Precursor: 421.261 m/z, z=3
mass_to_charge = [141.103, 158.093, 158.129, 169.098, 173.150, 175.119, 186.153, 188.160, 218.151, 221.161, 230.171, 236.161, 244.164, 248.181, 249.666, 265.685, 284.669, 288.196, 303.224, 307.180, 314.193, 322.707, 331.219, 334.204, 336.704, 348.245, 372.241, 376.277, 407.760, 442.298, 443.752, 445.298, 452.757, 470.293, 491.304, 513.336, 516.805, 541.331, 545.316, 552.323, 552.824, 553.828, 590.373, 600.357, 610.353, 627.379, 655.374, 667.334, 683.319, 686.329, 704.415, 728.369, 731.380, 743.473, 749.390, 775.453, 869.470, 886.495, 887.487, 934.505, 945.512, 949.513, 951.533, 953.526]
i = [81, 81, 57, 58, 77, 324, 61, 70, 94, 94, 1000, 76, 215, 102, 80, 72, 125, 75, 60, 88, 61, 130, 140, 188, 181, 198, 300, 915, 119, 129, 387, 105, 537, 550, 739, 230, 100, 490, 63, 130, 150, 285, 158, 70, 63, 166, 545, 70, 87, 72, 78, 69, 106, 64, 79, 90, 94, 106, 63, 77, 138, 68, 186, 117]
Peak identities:
| m/z | ion |
|---|---|
| 376.28 | y1 |
| 491.30 | y2 |
| 590.37 | y3 |
| 704.42 | y4 |
| 775.45 | y5 |
| 331.22 | b1 |
| 244.16 | b2^2+ |
| 336.70 | b4^2+ |
| 886.50 | b6 |
| 443.75 | b6^2+ |
| 470.29 | b2-17 |
| 541.33 | b3-17 |
| 655.37 | b4-17 |
| 869.47 | b6-17 |
| 303.22 | a1 |
| 230.17 | intact tag |
Leading candidate: [TMT6plex]-TRANVDK[TMT6plex], probability 0.99
Calculated monoisotopic mass: 1260.7556 Da
Intensity explained: 50%
Observed mass: 1260.761 Da
Order not shown by the fragments: none

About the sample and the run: Taxonomy: Mus musculus. The sample: material: spinal cord, Triton X-100 insoluble fraction; extract: 0.5% Triton X-100 insoluble fraction. The protease used was trypsin. The instrument used was Orbitrap Fusion Lumos.